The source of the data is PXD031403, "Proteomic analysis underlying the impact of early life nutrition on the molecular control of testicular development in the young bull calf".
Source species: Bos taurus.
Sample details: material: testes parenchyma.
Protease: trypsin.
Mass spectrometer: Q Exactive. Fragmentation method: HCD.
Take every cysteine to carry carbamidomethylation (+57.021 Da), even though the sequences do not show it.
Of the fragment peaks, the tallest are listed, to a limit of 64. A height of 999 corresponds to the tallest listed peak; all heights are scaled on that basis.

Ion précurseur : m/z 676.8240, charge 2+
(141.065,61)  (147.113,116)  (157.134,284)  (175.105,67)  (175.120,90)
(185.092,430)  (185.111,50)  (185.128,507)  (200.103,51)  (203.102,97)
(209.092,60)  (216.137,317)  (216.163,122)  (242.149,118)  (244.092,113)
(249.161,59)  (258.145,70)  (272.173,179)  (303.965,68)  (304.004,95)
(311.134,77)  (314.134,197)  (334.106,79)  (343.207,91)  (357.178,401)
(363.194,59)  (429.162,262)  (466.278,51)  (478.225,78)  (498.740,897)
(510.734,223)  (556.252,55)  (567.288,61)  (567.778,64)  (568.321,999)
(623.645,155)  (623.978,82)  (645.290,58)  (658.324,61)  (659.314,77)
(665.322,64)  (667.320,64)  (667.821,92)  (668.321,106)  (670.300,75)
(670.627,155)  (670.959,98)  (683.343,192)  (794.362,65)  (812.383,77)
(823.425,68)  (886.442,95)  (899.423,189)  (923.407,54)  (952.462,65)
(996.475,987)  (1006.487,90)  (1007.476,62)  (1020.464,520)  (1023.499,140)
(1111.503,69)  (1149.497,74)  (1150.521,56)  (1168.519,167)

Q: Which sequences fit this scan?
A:
* LAGDPSEDPGAAPR (prob. 0.99)

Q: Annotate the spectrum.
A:
mz,ion
157.134,a2
175.120,y1
185.092,internal-PS
185.128,b2
200.103,internal-GAA
242.149,b3
244.092,internal-AGD
272.173,y2
314.134,internal-PSE
343.207,y3
357.178,b4
429.162,internal-DPSE
498.740,y10++
556.252,y11++
568.321,y6
667.821,parent-H2O++
668.321,parent-NH3++
670.300,b7
683.343,y7
812.383,y8
899.423,y9
996.475,y10
1111.503,y11
1150.521,y12-H2O
1168.519,y12
Likely interfering peptide: TTEPEEQNFEK [z=2] - y1 147.113, b2 203.102, y5 665.322, y6 794.362, y7 923.407, y8 1020.464